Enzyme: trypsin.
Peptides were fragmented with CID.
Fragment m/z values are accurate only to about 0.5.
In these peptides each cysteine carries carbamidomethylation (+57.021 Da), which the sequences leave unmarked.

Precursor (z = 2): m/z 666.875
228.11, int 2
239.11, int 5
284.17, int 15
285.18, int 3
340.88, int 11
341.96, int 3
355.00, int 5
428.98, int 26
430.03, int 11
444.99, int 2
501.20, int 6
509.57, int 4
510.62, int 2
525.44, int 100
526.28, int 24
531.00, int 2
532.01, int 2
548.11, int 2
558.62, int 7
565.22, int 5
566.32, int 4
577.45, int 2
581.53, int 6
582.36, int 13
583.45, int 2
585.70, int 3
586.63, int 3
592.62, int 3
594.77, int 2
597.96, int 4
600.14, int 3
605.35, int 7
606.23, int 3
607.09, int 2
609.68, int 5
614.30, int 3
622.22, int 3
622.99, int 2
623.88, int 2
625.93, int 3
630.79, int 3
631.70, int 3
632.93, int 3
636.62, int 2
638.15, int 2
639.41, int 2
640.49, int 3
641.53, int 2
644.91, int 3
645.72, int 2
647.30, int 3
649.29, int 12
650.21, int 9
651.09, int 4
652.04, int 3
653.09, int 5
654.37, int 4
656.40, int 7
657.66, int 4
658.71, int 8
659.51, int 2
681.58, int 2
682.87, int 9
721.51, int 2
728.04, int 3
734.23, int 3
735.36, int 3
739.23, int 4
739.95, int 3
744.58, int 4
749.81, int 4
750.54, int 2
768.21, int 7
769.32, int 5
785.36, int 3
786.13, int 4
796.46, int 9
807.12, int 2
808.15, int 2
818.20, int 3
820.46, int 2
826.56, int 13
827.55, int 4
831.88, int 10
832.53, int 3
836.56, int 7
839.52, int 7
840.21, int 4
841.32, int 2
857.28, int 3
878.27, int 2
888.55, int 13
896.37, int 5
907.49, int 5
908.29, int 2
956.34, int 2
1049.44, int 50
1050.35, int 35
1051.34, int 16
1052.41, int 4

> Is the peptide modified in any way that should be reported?
Negative.

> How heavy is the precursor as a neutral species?
Neutral mass: 1331.735 Da; formula: (m/z − 1.00728) × 2.

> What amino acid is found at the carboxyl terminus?
It is lysine (K).

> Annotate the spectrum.
b3+ at 284.17 | y9++ at 525.44 | b6+ at 565.22 | y5+ at 605.35 | y5+ iso1 at 606.23 | y7+ at 839.52 | y9+ at 1049.44 | y9+ iso1 at 1050.35

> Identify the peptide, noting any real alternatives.
GLIPLAYDIETK
Certainty: almost certain, 98%

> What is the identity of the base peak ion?
m/z 525.44 is due to y9++, that is, the last 9 residues (PLAYDIETK), charge 2+.

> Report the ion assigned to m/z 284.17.
For m/z 284.17, the assignment is b3+: the first 3 residues (GLI), charge 1+.